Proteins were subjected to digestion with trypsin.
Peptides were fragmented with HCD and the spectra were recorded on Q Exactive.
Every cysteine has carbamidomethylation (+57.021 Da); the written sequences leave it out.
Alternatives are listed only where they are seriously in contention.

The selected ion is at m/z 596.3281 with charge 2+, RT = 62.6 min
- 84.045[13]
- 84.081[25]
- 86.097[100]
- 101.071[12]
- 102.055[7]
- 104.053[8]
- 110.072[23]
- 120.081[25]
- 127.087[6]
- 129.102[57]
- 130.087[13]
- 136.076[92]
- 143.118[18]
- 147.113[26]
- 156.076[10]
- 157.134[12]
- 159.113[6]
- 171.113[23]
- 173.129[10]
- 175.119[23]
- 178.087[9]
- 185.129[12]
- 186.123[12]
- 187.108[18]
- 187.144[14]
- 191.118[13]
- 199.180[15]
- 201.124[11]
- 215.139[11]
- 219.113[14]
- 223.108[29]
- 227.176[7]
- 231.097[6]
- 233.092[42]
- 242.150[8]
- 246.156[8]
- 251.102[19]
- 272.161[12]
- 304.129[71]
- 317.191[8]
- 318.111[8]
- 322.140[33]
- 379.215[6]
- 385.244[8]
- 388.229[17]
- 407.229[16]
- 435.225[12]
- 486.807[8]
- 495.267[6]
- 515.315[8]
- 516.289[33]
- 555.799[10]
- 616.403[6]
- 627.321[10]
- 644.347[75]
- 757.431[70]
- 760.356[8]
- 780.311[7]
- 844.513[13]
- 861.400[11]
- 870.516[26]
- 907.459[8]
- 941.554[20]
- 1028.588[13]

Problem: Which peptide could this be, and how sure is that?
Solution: YSALLQQAAAR - 0.99

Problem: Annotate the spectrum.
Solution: 86.097: immonium L/I, 136.076: immonium Y, 644.347: y6, 304.129: b3-18, 757.431: y7, 233.092: b2-18, 322.140: b3, 516.289: y5, 223.108: a2, 870.516: y8, 175.119: y1, 941.554: y9, 251.102: b2, 388.229: y4, 407.229: a4, 199.180: internal LL-28, 84.045: immonium Q-17, 1028.588: y10, 157.134: internal AL-28, 101.071: immonium Q, 185.129: internal AL, 435.225: b4, 272.161: internal SAL, 627.321: y6-17, 317.191: y3, 246.156: y2, 385.244: internal SALL, 242.150: internal LQ, 227.176: internal LL, 379.215: y7^2

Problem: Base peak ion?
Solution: m/z 86.097 is identified as immonium L/I, representing the immonium ion of leucine or isoleucine.

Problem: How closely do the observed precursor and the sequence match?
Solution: The m/z should be 596.3277 in theory, so the error is +0.7 ppm.

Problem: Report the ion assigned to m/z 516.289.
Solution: m/z 516.289 = y5; the last 5 residues (QAAAR), charge 1+.